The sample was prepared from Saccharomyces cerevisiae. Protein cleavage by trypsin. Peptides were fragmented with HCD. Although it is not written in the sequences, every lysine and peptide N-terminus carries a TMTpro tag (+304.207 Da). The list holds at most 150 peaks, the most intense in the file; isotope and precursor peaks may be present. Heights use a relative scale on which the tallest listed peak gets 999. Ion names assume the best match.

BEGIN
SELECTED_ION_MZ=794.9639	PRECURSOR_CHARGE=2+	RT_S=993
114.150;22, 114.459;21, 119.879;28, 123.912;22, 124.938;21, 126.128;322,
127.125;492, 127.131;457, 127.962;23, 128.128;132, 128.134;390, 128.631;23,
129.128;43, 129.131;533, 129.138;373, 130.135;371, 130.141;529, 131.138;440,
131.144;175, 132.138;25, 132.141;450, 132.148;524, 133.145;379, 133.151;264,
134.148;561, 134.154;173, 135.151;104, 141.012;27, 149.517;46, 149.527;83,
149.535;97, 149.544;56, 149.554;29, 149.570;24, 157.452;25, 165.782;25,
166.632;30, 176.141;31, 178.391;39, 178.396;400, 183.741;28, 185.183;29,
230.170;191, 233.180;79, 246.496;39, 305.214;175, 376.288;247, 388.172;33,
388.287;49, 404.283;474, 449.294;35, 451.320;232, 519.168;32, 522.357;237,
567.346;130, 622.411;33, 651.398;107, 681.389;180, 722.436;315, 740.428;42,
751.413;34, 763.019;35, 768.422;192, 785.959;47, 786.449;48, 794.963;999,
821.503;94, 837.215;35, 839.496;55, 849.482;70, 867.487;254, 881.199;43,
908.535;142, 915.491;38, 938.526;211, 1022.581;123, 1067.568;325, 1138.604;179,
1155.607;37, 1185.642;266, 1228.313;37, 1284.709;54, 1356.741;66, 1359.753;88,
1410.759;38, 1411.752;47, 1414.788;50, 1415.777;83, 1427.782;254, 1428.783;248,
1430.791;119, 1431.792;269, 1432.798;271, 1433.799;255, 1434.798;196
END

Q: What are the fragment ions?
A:
mz,ion
126.128,reporter ion
127.125,reporter ion
127.131,reporter ion
128.128,reporter ion
128.134,reporter ion
129.128,reporter ion
129.131,reporter ion
129.138,reporter ion
130.135,reporter ion
130.141,reporter ion
131.138,reporter ion
131.144,reporter ion
132.138,reporter ion
132.141,reporter ion
132.148,reporter ion
133.145,reporter ion
133.151,reporter ion
134.148,reporter ion
134.154,reporter ion
135.151,reporter ion
305.214,cleaved tag
376.288,a1
404.283,b1
451.320,y1
522.357,y2
567.346,b2
651.398,y3
681.389,b3
722.436,y4
740.428,a4
768.422,b4
785.959,prec-H2O(2+)
786.449,prec-NH3(2+)
794.963,prec(2+)
821.503,y5
839.496,a5
849.482,b5-H2O
867.487,b5
908.535,y6
938.526,b6
1022.581,y7
1067.568,b7
1138.604,b8
1185.642,y8

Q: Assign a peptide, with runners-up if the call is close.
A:
- VYNSVAEAK, 0.99

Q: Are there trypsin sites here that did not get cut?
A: No site was missed.

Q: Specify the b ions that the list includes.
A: b1, b2, b3, b4, b5, b6, b7 and b8.

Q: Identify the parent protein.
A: Small ribosomal subunit protein eS24A (RPS24A, P0CX31), residues 75 to 83.